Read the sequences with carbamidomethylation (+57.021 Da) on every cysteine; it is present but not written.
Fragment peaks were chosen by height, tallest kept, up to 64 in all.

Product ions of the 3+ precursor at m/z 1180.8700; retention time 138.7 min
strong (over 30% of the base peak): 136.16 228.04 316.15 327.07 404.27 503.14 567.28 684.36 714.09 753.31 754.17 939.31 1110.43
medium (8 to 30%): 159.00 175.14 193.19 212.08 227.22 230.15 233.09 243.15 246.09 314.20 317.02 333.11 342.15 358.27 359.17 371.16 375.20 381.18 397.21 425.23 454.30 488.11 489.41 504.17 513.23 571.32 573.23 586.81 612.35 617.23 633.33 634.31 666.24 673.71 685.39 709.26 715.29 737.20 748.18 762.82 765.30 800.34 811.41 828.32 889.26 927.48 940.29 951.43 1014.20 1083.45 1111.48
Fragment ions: 175.14 y1, 246.09 y2, 404.27 y4, 567.28 y5, 666.24 y6, 753.31 y7, 939.31 y8, 1110.43 y10, 748.18 b7, 228.04 y2-H2O, 136.16 imm(Y), 159.00 imm(W), 754.17 y7 isotope, 940.29 y8 isotope, 1111.48 y10 isotope
Rank 1: GYNPNDSWNPYLELSANYNFAGNWSVYGTAR (confidence 90%)
Formula: C161H218N42O50
Explained intensity: 35%
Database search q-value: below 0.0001
Stretches of unproven order: G1-S7, W8-A21, G22-N23, G28-T29

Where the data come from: The sample was prepared from Salmonella phage SPN3US. Peptides were produced with trypsin as the protease. What were the spectra measured on? Orbitrap Fusion Lumos. Fragment masses are of low resolution, good to about 0.5 m/z.